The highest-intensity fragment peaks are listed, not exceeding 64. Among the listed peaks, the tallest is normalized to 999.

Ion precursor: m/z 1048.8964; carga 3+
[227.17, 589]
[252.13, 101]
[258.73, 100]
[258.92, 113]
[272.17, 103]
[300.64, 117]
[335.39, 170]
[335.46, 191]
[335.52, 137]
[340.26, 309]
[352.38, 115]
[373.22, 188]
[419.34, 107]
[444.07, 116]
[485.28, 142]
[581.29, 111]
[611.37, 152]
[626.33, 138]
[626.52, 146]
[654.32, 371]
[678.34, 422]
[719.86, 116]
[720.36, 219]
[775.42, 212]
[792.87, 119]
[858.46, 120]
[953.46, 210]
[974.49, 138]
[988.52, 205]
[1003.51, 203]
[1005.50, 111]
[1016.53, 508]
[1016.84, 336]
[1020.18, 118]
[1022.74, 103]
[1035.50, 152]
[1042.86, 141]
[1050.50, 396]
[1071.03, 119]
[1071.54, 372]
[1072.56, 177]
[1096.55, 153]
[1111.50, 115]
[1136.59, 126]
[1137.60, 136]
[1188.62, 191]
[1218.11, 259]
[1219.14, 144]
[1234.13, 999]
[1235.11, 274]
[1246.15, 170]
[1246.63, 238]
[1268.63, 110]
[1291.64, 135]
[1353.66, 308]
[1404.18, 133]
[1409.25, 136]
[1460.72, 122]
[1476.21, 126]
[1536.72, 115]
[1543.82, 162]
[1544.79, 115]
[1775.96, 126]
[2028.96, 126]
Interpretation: LLLVGDVYGEEVADKGGMLLDSTALLVTPR (prob. 90%)
Precursor mass error: -3.6 ppm
Share of listed intensity explained: 15%
Precursor neutral mass: 3143.667 Da
Residues the ladder does not order: V4-D6, G9-E11, V12-V27, P29-R30
Interpreted peaks: y2 +PR 272.17 | y3 +T 373.22 | y22²⁺ 1136.59 | y23²⁺ +Y 1218.11 | b2 +LL 227.17 | b3 +L 340.26 | b6 +VGD 611.37 | b11 1188.62

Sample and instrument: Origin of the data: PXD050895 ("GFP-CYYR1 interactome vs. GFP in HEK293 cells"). Sample species: Homo sapiens. GFP-Trap pull-down from transfected HEK293 lysates, on-bead trypsin/LysC digestion, C18 StageTip desalting; nanoLC (50 cm C18, 91 min gradient) on Q Exactive HF-X, data-dependent top-20 HCD, label-free quantification. Recorded for this sample: strain: HEK293; material: cell lysate; extract: GFP-Trap affinity pull-down. The digesting enzyme was trypsin. MS/MS on Q Exactive HF-X, fragmentation by HCD.